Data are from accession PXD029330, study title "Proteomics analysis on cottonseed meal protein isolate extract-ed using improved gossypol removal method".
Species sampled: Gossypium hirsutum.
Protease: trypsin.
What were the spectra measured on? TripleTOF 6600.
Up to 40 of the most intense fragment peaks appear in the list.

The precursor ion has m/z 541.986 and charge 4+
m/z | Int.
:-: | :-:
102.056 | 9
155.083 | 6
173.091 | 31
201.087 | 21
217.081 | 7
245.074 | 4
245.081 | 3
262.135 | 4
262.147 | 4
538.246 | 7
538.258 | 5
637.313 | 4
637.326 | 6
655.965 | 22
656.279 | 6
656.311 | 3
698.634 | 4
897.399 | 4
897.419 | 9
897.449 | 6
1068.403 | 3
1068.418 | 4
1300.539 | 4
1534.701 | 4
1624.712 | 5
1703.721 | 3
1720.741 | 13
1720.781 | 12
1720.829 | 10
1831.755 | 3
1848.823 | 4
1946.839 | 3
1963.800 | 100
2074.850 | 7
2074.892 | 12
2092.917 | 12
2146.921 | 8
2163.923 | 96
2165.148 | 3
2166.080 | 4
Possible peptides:
  AEDEGEEEKHNPYVFEDK, probability 90%
Elemental formula: C93H133N23O37; Calculated mass: 2163.9233 Da; Bond coverage: 8 of 17; Precursor neutral mass: 2163.915 Da
Peak assignments: 262.135 (y2), 538.246 (y4), 637.313 (y5), 897.449 (y7), 1534.701 (y12), 1720.781 (y14), 698.634 (y17+++), 201.087 (b2), 1703.721 (y14-NH3), 1946.839 (y16-H2O), 173.091 (a2), 102.056 (Imm-E)